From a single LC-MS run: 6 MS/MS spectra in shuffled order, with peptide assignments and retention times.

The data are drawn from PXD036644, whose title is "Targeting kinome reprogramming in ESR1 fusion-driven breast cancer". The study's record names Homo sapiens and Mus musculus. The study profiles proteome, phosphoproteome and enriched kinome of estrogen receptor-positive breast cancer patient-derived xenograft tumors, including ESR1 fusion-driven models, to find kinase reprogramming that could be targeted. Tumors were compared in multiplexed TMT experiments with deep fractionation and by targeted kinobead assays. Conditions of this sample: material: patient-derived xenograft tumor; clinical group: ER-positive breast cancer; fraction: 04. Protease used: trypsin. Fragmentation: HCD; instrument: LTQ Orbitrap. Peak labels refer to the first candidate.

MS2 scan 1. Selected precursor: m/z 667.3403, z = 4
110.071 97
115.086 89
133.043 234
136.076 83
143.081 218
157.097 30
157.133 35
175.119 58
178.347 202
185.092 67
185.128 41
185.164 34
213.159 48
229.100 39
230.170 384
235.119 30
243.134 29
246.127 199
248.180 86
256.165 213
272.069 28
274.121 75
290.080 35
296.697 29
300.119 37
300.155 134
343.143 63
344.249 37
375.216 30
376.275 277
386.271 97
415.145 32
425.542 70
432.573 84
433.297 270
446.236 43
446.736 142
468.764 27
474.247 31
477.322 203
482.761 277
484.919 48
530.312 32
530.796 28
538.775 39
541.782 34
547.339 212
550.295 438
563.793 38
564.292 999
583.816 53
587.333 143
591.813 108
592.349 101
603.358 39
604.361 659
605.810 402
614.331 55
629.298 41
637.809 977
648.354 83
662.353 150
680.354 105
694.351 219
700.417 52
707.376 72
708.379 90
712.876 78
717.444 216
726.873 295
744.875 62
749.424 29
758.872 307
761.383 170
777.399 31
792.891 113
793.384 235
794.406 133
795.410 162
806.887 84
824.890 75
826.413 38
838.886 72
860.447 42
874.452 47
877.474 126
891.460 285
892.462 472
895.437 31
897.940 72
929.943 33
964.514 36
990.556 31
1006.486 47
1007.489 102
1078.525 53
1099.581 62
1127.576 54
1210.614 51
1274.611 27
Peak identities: b_8^2 564.292, b_9^2 637.809, y_4 604.361, tag ion 230.170, b_11^2 758.872, y_1 376.275, b_7^2 482.761, y_2 433.297, imm(C(cam)) 133.043, b_10^2 694.351, y_5 717.444, y_3 547.339, C(cam)L-CO internal 246.127, y_4-NH3 587.333, y_6 877.474, b_1 386.271, imm(H) 110.071, imm(Y) 136.076, C(cam)L internal 274.121, b_12^2 838.886, b_9^3 425.542, a_8 1099.581, b_8 1127.576, y_5-NH3 700.417, b_9-CH4SO 1210.614, y_6-NH3 860.447, b_9-NH3^2 629.298, b_3-NH3 603.358, b_7 964.514, EC(cam) internal 290.080, y_3-NH3 530.312, b_13^2 895.437, b_7-NH3^2 474.247, y_7 990.556, b_4^2 375.216, PH internal 235.119, LE internal 243.134, b_4 749.424, EC(cam)-H2O internal 272.069, b_9 1274.611
Best match: (tmt)-RPHETGGYM(ox)LEC(cam)LC(cam)LGNGK(tmt)
Reliability: probable, 90%
Other candidates: none close
Eluted at 51.7 min

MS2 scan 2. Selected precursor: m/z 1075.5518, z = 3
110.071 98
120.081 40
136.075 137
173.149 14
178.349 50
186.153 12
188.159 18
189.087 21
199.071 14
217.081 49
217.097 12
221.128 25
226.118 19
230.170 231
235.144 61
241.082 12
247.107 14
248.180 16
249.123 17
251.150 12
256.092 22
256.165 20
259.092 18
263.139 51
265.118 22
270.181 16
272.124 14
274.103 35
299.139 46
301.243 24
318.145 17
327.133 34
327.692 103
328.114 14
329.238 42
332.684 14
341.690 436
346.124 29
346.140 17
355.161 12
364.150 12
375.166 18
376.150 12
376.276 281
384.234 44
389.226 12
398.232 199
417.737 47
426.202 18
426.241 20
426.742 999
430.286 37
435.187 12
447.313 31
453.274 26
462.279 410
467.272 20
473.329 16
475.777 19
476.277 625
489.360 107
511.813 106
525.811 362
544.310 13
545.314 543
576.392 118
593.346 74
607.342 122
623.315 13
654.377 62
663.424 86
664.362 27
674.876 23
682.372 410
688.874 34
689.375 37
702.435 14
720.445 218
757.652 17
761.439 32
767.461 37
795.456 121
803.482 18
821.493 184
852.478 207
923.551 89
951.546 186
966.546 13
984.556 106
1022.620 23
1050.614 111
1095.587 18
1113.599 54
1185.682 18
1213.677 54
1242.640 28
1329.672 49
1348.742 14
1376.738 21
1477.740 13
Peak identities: b_6^2 426.742, b_7^2 476.277, b_3 545.314, b_4^2 341.690, b_4 682.372, b_8^2 525.811, y_1 376.276, tag ion 230.170, y_5 720.445, b_6 852.478, b_5^2 398.232, b_7 951.546, y_6 821.493, imm(Y) 136.075, b_9^2 607.342, b_5 795.456, y_3 576.392, b_8 1050.614, y_2 489.360, y_7 984.556, imm(H) 110.071, a_7 923.551, y_4 663.424, a_4 654.377, VY-CO internal 235.144, b_9 1213.677, y_8 1113.599, VY internal 263.139, y_10 1329.672, TD internal 217.081, b_6-H2O^2 417.737, YY-CO internal 299.139, b_1 329.238, imm(F) 120.081, b_10^2 13C 689.375, b_2 430.286, a_5 767.461, GDT internal 274.103, YY internal 327.133, b_10^2 688.874, SEE internal 346.124, y_9 1242.640, b_4-H2O 664.362, TF-CO internal 221.128, a_1 301.243, a_8 1022.620, YT internal 265.118, GDT-H2O internal 256.092, TD-CO internal 189.087, b_10 1376.738, GVV internal 256.165, b_7-H2O^2 467.272, y_6-H2O 803.482, a_9 1185.682, EE internal 259.092, y_8-H2O 1095.587, VYY internal 426.202, TF internal 249.123, DTF-H2O internal 346.140, LGV internal 270.181, VGD internal 272.124, a_10 1348.742, TD-H2O internal 199.071, y_5-H2O 702.435, YT-H2O internal 247.107, SEE-H2O internal 328.114, b_4-H2O^2 332.684, y_7-H2O 966.546, DTF internal 364.150, b_5-H2O^2 389.226, EE-H2O internal 241.082, YVGD internal 435.187, HL internal 251.150
Best match: (tmt)-VTDHLGVVYYVGDTFSEEYTGSSLK(tmt)
Reliability: confident, 99%
Other candidates: none close
Eluted at 90.8 min

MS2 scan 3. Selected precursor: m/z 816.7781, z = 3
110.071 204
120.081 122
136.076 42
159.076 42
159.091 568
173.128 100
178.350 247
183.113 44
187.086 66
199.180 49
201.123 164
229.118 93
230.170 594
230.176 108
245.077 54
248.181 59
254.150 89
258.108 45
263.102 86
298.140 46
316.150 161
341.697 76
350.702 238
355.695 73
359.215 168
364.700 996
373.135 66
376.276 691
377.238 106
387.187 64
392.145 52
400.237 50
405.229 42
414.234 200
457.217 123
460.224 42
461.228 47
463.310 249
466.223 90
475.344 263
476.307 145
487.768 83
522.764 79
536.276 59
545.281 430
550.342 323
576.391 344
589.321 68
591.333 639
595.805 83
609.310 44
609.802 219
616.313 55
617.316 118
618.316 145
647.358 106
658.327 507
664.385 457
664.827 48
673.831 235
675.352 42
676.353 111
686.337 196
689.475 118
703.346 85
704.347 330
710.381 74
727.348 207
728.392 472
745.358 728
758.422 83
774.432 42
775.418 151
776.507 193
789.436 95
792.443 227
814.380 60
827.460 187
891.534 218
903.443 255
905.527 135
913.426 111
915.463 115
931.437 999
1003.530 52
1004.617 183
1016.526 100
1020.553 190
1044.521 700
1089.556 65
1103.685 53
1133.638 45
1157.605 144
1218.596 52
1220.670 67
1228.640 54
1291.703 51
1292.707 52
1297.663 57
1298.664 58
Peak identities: b_6 931.437, b_5 745.358, b_7 1044.521, y_1 376.276, tag ion 230.170, imm(W) 159.091, b_4 658.327, y_4 664.385, y_3 550.342, a_6 903.443, y_2 463.310, y_5 792.443, b_5-H2O 727.348, y_7 1020.553, b_1 359.215, SLD internal 316.150, y_5-NH3 775.418, b_8 1157.605, y_6 905.527, b_6-H2O 913.426, y_4-NH3 647.358, a_7 1016.526, y_9 1220.670, ASLD internal 387.187, b_10-H2O 13C 1298.664, b_10-H2O 1297.663, b_9 1228.640, y_7-NH3 1003.530, y_10 13C 1292.707, y_10 1291.703, SLD-H2O internal 298.140, y_8 1133.638, y_5-H2O 774.432
Best match: (tmt)-EPSDSWLIASLDLQNSSK(tmt)
Reliability: probable, 90%
Other candidates: none close
Probable co-eluting peptide: (tmt)-FVDHVFDEQVIDSLTVK(tmt) (3+), giving y_2 475.344, b_2 476.307, y_3 576.391, b_3 591.333, y_4 689.475, b_4 728.392, y_5 776.507, b_5 827.460, y_6 891.534, y_7 1004.617, b_7 1089.556, y_8 1103.685, b_8 1218.596
Eluted at 95.6 min

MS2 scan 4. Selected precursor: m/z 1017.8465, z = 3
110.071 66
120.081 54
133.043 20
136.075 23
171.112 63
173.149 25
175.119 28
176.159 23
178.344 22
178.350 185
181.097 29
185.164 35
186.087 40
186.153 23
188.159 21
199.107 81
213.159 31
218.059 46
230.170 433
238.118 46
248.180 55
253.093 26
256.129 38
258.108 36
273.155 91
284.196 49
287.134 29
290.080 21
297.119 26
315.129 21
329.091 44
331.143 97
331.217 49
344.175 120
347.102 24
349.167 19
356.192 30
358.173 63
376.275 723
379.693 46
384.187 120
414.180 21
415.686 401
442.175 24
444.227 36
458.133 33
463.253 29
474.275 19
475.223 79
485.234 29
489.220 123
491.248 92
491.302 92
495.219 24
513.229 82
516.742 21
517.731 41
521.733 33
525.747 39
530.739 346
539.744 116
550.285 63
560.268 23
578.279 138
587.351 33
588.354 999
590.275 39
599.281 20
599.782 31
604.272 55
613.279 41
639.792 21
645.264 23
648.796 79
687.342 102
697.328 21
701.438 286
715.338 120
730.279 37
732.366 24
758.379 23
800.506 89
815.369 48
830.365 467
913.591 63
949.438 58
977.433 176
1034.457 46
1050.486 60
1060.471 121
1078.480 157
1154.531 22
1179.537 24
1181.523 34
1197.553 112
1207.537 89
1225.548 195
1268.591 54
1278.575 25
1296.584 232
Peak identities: y_3 588.354, y_1 376.275, b_5 830.365, tag ion 230.170, b_5^2 415.686, b_7-H2O^2 530.739, y_4 701.438, b_9 1296.584, b_8 1225.548, b_6 977.433, b_7 1078.480, b_3 578.279, b_6^2 489.220, b_7-H2O 1060.471, PTGQ internal 384.187, b_4 715.338, b_7^2 539.744, a_8 1197.553, a_4 687.342, C(cam)GL internal 331.143, y_2 491.302, b_2 491.248, b_8-H2O 1207.537, y_5 800.506, PTGQE internal 513.229, PT internal 199.107, b_9^2 648.796, imm(H) 110.071, GL internal 171.112, y_6 913.591, b_4^2 358.173, a_3 550.285, a_7 1050.486, a_6 949.438, b_8-H2O^2 604.272, a_9 1268.591, imm(F) 120.081, GLL internal 284.196, b_1 331.217, PTG-H2O internal 238.118, C(cam)G internal 218.059, EC(cam)G-H2O internal 329.091, b_8^2 613.279, GQ internal 186.087, PTG internal 256.129, QE internal 258.108, C(cam)GLL internal 444.227, LV-CO internal 185.164, LV internal 213.159, PT-H2O internal 181.097, TGQ internal 287.134, a_2 463.253, GQE-H2O internal 297.119, HD internal 253.093, b_9-H2O 1278.575, EC(cam)G internal 347.102, b_3-H2O 560.268, b_9-H2O^2 639.792, GQE internal 315.129, EC(cam) internal 290.080, b_10^2 697.328, imm(C(cam)) 133.043, b_4-H2O^2 349.167, y_2-NH3 474.275
Best match: (tmt)-TC(cam)SHDFTFAPTGQEC(cam)GLLVIPDK(tmt)
Reliability: confident, 99%
Other candidates: none close
Eluted at 85.1 min

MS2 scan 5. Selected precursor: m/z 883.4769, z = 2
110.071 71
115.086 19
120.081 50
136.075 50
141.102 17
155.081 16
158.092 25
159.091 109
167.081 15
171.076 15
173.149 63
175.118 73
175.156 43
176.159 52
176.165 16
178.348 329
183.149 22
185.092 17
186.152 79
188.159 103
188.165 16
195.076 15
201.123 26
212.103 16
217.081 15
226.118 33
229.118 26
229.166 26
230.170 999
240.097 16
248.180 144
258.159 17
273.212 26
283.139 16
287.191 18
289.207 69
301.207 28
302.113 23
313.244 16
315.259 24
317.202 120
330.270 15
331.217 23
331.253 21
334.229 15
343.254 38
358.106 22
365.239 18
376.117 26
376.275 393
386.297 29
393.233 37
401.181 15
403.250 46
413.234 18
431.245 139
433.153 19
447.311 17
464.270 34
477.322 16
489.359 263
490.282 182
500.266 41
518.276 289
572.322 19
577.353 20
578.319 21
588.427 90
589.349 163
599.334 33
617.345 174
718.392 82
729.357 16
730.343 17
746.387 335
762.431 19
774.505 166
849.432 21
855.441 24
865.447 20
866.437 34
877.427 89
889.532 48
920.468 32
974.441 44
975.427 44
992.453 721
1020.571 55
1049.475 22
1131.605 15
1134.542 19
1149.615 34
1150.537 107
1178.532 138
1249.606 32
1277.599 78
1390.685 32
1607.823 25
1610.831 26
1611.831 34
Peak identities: tag ion 230.170, b_7 992.453, y_1 376.275, b_5 746.387, b_3 518.276, y_2 489.359, a_3 490.282, b_4 617.345, y_4 774.505, a_4 589.349, b_2 431.245, b_8 1178.532, b_1 317.202, imm(W) 159.091, a_8 1150.537, y_3 588.427, b_6 877.427, a_5 718.392, b_9 1277.599, a_1 289.207, y_6 1020.571, y_5 889.532, a_2 403.250, b_7-H2O 974.441, b_7-NH3 975.427, b_3-H2O 500.266, y_7 1149.615, b_4-H2O 599.334, b_10 1390.685, a_9 1249.606, VE-CO internal 201.123, EMD internal 376.117, VE internal 229.118, DW internal 302.113, EMD-H2O internal 358.106, a_6 849.432, MDW internal 433.153, b_2-H2O 413.234, b_5-NH3 729.357, y_7-H2O 1131.605, DWV internal 401.181
Best match: (tmt)-SNSVEMDWVLK(tmt)
Reliability: confident, 99%
Other candidates: none close
Eluted at 79.6 min

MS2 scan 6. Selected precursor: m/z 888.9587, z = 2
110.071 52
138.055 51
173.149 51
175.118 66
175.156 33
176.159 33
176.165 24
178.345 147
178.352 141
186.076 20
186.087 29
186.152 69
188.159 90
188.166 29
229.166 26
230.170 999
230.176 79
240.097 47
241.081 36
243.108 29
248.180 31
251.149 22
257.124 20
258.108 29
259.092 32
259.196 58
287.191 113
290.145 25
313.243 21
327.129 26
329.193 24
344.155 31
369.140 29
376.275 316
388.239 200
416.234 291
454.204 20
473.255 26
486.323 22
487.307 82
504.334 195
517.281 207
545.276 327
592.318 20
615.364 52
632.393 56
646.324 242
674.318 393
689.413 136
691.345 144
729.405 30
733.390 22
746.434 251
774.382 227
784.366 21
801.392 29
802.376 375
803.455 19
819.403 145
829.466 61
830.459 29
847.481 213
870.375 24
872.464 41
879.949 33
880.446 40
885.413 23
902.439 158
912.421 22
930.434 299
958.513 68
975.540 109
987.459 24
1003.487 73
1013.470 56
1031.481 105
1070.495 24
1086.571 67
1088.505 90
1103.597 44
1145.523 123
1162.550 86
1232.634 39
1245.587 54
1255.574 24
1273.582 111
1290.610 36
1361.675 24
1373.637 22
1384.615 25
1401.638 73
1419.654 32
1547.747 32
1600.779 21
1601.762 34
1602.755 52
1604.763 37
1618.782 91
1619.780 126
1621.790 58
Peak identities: tag ion 230.170, b_4 674.318, b_5 802.376, b_3 545.276, y_1 376.275, b_6 930.434, b_2 416.234, y_5 746.434, a_4 646.324, a_5 774.382, y_6 847.481, a_3 517.281, a_2 388.239, y_2 504.334, a_6 902.439, y_4 689.413, b_9 1145.523, b_1 287.191, b_10 1273.582, y_7 975.540, b_7 1031.481, b_8 1088.505, y_2-NH3 487.307, b_11 1401.638, a_7 1003.487, y_7-NH3 958.513, y_8-NH3 1086.571, y_6-H2O 829.466, a_1 259.196, b_7-H2O 1013.470, y_3 632.393, a_10 1245.587, y_3-NH3 615.364, EQ-H2O internal 240.097, y_8 1103.597, p-NH3^2 880.446, y_9 1232.634, EE-H2O internal 241.081, p-H2O^2 879.949, EE internal 259.092, QTGG internal 344.155, y_5-NH3 729.405, GQ internal 186.087, EQ internal 258.108, y_6-NH3 830.459, GGQ internal 243.108, b_11-NH3 1384.615, b_10-H2O 1255.574, b_8-H2O 1070.495, y_10 1361.675, a_11 1373.637, b_6-H2O 912.421, y_2-H2O 486.323, b_5-H2O 784.366, QQ internal 257.124
Best match: (tmt)-GEEEQQTGGQQK(tmt)
Reliability: confident, 99%
Other candidates: none close
Eluted at 25.4 min